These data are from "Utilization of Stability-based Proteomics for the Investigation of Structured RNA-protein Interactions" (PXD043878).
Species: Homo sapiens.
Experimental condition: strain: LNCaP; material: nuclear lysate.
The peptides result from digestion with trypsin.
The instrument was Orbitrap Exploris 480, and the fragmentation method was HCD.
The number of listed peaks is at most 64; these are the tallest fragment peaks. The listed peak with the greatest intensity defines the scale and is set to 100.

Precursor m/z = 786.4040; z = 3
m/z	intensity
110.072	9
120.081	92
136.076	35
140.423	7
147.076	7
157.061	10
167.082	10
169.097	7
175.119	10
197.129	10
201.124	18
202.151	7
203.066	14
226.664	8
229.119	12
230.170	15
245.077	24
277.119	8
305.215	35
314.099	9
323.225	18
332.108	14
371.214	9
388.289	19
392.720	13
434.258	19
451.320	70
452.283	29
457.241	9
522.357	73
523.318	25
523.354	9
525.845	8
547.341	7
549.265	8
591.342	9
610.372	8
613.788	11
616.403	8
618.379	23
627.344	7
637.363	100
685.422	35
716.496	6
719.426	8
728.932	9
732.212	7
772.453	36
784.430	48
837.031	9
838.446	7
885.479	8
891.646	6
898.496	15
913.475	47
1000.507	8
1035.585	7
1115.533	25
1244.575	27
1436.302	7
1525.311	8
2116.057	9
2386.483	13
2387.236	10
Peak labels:
m/z 451.320: y1 +K[+304.2071]
m/z 522.357: y2 +A
m/z 685.422: y3 +Y
m/z 772.453: y4 +S
m/z 452.283: b1 +[+304.2071]-F
m/z 523.318: b2 +A
m/z 637.363: b3 +N
m/z 784.430: b4 +F
m/z 913.475: b5 +E
m/z 1000.507: b6 +S
m/z 1115.533: b7 +D
m/z 1244.575: b8 +E
m/z 885.479: a5
m/z 201.124: int(LS)
m/z 203.066: int(SD)
m/z 229.119: int(EV)
m/z 245.077: int(DE)
m/z 277.119: int(FE)
m/z 314.099: int(ESD-H2O)
m/z 332.108: int(ESD)
m/z 120.081: Imm-F
m/z 136.076: Imm-Y
m/z 305.215: whole tag
Likeliest peptide: [+304.2071]-FANFESDEVELSYAK[+304.2071] (prob. 0.99)
Modified residues: a TMTpro tag on the N-terminus and a TMTpro tag on K15; Monoisotopic mass: 2356.2084 Da; Share of listed intensity explained: 66%; Backbone bonds with an ion: 12 of 14; Protein match: Heterogeneous nuclear ribonucleoprotein U (HNRNPU, Q00839); Measured neutral mass: 2356.190 Da; Residues whose order the peaks leave open: V9-L11